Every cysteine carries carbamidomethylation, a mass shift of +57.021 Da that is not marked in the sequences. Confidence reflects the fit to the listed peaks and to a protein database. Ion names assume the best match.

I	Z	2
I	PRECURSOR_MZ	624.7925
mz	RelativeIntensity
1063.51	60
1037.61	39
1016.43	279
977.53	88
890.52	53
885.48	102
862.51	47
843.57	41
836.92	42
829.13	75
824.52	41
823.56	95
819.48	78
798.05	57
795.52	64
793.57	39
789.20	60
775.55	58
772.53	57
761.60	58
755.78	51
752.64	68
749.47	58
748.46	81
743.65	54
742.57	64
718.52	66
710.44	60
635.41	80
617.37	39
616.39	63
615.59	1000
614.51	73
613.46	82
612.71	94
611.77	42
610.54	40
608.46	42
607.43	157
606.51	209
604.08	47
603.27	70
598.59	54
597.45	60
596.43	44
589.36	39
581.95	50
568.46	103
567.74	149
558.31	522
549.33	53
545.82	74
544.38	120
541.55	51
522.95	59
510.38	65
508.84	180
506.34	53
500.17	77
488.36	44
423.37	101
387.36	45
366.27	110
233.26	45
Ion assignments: y(2) 233.26 | b(9) 2+ 508.84 | b(10) 2+ 558.31 | y(5) 606.51 | parent-H2O 2+ 615.59 | b(7) 772.53 | b(8) 885.48 | y(7) 890.52 | b(9) 1016.43
Candidate: AGMVHFELMVD
Est. probability: 98%
Could also be: none
Mods: none | Elemental formula: C55H85N13O16S2 | Calculated monoisotopic mass: 1247.5679 Da | Error: +2.1 ppm | Bond coverage: 6 of 10 | Order not fixed by the main ion series: A1-V4, H5-F6

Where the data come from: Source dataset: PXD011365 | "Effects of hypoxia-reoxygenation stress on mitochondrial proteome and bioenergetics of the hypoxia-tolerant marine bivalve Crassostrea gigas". Origin (species): Magallana gigas. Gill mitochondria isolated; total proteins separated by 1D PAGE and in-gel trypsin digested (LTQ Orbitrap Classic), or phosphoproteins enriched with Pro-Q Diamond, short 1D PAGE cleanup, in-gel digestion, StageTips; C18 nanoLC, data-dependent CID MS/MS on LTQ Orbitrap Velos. The sample: material: gill mitochondria; extract: phosphoprotein-enriched mitochondrial proteins. Digestion protease: trypsin. Fragments were measured at unit resolution, so match them within 0.5 m/z.